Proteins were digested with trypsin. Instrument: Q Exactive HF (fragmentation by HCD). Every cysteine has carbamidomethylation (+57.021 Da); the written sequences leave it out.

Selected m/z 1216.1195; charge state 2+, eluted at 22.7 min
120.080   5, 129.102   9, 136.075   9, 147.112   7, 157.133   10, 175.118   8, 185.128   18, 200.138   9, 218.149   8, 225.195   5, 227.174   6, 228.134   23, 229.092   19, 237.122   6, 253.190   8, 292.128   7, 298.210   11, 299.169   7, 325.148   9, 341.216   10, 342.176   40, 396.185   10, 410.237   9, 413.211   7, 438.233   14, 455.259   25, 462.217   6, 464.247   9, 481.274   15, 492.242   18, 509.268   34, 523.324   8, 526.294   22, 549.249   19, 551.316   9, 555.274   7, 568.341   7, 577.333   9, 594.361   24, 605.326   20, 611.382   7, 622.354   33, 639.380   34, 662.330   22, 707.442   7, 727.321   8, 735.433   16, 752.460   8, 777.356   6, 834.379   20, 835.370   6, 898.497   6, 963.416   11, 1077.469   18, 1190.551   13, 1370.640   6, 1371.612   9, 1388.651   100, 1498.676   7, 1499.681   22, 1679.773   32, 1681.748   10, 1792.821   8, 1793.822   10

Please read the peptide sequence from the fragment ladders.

Precursor m/z = 1216.1195, charge = 2+, neutral mass = 2430.224 Da.

y ions, from the C-terminus, starting at water plus a proton (19.018):
y1 147.112: +128.094 = K
y2 218.149: +71.037 = A
y4 462.217: +244.068 = a gap that may be D + E (this step gives no order)
y5 549.249: +87.032 = S
y6 662.330: +113.081 = L/I
y7 777.356: +115.026 = D
y8 834.379: +57.023 = G
y9 963.416: +129.037 = E
y10 1077.469: +114.053 = N
y11 1190.551: +113.082 = L/I
y13 1388.651: +198.100 = a gap that may be P + T (this step gives no order)
y15 1679.773: +291.122 = a gap that may be Q + Y (this step gives no order)
From the final y ion to the whole peptide (MH+): 751.46 = a gap that this step does not resolve

Reading from the N-terminal end, the b series starts at a proton (1.007):
b2 185.128: +184.121 = a gap that may be A + L/I (this step gives no order)
b3 298.210: +113.082 = L/I
b5 526.294: +228.084 = a gap that may be M + P, or N + N (this step gives no order)
b6 639.380: +113.086 = L/I
b7 752.460: +113.080 = L/I

Combined: <184.121>L<228.084>LL<291.122><198.100>LNEGDLS<244.068>AK. These steps give only the mass of each gap. L is written for L/I.

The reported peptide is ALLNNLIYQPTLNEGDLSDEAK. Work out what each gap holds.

The gap of 184.121 is AL, calculated 184.121.
The gap of 228.084 is NN, calculated 228.086.
The gap of 291.122 is YQ, calculated 291.122.
The gap of 198.100 is PT, calculated 198.100.
The gap of 244.068 is DE, calculated 244.070.
The whole peptide comes to 2430.228 Da, against 2430.224 measured.

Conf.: confident
Peaks accounted for: 129.102 [y(1)-18]; 136.075 [imm Y]; 147.112 [y(1)]; 157.133 [a(2)]; 185.128 [b(2)]; 200.138 [y(2)-18]; 218.149 [y(2)]; 227.174 [internal-LL]; 228.134 [internal-LN]; 229.092 [internal-NN]; 292.128 [internal-YQ]; 298.210 [b(3)]; 341.216 [internal-LLN]; 342.176 [internal-LNN]; 455.259 [internal-LLNN]; 462.217 [y(4)]; 509.268 [b(5)-17]; 526.294 [b(5)]; 549.249 [y(5)]; 555.274 [internal-PTLNE]; 611.382 [a(6)]; 622.354 [b(6)-17]; 639.380 [b(6)]; 662.330 [y(6)]; 735.433 [b(7)-17]; 752.460 [b(7)]; 777.356 [y(7)]; 834.379 [y(8)]; 898.497 [b(8)-17]; 963.416 [y(9)]; 1077.469 [y(10)]; 1190.551 [y(11)]; 1370.640 [y(13)-18]; 1371.612 [y(13)-17]; 1388.651 [y(13)]; 1498.676 [y(14)-18]; 1499.681 [y(14)-17]; 1679.773 [y(15)]